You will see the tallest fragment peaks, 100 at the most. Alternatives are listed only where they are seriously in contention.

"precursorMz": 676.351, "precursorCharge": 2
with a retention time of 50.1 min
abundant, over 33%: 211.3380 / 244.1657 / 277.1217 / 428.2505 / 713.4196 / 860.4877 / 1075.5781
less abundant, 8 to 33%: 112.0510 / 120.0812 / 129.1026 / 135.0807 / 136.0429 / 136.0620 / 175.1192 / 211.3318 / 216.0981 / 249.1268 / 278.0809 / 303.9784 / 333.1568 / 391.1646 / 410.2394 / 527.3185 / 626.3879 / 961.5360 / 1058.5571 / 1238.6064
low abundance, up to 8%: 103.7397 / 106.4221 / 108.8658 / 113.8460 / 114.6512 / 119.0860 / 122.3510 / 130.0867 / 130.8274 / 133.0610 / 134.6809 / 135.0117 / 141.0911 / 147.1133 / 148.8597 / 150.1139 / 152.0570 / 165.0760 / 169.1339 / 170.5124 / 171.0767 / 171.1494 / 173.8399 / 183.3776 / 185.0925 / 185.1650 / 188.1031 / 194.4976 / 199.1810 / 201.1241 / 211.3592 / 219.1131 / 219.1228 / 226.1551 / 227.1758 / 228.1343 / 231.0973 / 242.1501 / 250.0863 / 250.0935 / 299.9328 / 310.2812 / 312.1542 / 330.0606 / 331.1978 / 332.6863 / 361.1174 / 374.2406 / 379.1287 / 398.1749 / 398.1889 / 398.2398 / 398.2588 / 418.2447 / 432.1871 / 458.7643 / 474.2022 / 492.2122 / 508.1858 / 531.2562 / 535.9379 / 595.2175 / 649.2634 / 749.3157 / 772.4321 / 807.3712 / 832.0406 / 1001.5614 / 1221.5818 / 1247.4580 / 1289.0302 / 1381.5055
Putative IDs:
#1 IM[Dioxidation]NTFSVVPSPK: high, 90%
Elemental formula: C60H98N14O19S
Theoretical neutral mass: 1350.6853 Da
Bond coverage: 11 of 11
Stretches of unproven order: none
Peak annotations:
- 120.0812: immonium F
- 129.1026: y_1-18
- 130.0867: y_1-17
- 147.1133: y_1
- 185.0925: PS internal
- 188.1031: NT-28 internal
- 216.0981: NT internal
- 226.1551: y_2-18
- 244.1657: y_2
- 249.1268: a_2
- 250.0863: M[Dioxidation]N-28 internal
- 277.1217: b_2
- 278.0809: M[Dioxidation]N internal
- 331.1978: y_3
- 361.1174: M[Dioxidation]NT-18 internal
- 379.1287: M[Dioxidation]NT internal
- 391.1646: b_3
- 410.2394: y_4-18
- 428.2505: y_4
- 474.2022: b_4-18
- 492.2122: b_4
- 527.3185: y_5
- 626.3879: y_6
- 713.4196: y_7
- 807.3712: b_7-18
- 860.4877: y_8
- 961.5360: y_9
- 1058.5571: y_10-17
- 1075.5781: y_10
- 1221.5818: y_11-17
- 1238.6064: y_11

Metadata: Taxonomy: Mus musculus. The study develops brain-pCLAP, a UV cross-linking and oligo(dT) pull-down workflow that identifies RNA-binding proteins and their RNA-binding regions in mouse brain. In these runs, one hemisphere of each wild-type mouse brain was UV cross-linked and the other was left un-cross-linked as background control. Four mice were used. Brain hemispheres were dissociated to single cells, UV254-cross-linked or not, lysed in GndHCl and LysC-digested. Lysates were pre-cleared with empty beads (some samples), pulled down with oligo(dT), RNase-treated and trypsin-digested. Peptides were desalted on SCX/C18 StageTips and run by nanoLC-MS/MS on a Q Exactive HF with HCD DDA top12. Experimental condition: material: brain hemisphere dissociated cells; genotype: wild type (R6/2 littermate); treatment: not cross-linked; extract: oligo(dT) pull-down of RNA-bound peptides; method: Q Exactive HF, C18 nanoLC, DDA. The proteins underwent trypsin digestion. Fragmentation was done with HCD.